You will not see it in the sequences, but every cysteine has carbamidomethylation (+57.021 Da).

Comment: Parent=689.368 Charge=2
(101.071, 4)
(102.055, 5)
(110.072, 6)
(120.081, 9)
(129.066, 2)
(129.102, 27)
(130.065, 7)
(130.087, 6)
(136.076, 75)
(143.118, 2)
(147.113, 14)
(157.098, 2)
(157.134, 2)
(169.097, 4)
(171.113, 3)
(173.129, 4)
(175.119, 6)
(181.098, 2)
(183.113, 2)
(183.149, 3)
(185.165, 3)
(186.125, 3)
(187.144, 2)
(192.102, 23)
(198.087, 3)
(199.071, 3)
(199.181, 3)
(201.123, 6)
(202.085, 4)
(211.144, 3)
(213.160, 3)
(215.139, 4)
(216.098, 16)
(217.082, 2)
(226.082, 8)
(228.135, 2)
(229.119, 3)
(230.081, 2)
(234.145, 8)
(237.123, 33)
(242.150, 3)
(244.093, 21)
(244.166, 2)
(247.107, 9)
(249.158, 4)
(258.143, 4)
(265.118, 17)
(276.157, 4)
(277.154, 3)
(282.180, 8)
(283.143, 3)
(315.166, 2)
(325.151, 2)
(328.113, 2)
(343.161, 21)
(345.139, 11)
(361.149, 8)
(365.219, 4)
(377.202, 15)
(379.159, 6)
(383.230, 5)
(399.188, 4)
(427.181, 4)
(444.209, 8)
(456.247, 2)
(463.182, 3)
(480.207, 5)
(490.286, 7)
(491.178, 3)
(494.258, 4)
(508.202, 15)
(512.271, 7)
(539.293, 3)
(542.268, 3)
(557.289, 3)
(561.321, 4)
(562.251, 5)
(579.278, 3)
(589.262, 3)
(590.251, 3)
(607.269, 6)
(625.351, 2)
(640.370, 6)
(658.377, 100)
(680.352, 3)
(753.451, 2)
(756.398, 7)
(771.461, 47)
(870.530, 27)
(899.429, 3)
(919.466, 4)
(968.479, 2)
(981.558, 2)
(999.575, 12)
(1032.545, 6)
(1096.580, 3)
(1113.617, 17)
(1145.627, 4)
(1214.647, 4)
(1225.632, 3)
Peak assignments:
mz,ion
102.055,imm. E
129.102,y1-H2O
130.087,y1-NH3
136.076,imm. Y
147.113,y1
169.097,int. PA
183.149,int. IP-CO
185.165,int. VI-CO
187.144,int. LT-CO
198.087,int. TN-H2O
201.123,int. EV-CO
211.144,int. IP
213.160,int. VI
215.139,int. LT
216.098,int. TN
226.082,int. NE-H2O
229.119,int. EV
237.123,a2
244.093,int. NE
247.107,b2-H2O
258.143,y2-H2O
265.118,b2
276.157,y2
282.180,int. IPA
325.151,int. NEV-H2O
343.161,int. NEV
345.139,int. TNE
361.149,b3-H2O
377.202,y3
379.159,b3
383.230,int. PALT
444.209,int. TNEV
456.247,int. NEVI
480.207,a4
490.286,y4
491.178,b4-NH3
508.202,b4
512.271,int. PALTE
561.321,y5
579.278,a5
589.262,b5-H2O
590.251,b5-NH3
607.269,b5
640.370,y6-H2O
658.377,y6
680.352,precursor-H2O²⁺
753.451,y7-H2O
771.461,y7
870.530,y8
981.558,y9-H2O
999.575,y9
1096.580,y10-NH3
1113.617,y10
1214.647,y11
Proposed sequence: YTNEVIPALTEK
Confidence: very high
Alternative assignments: -
Molecular formula: C62H100N14O21
Matched intensity: 77%
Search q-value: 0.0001
Observed mass: 1376.721 Da
Stretches of unproven order: none

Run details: The digestion used trypsin.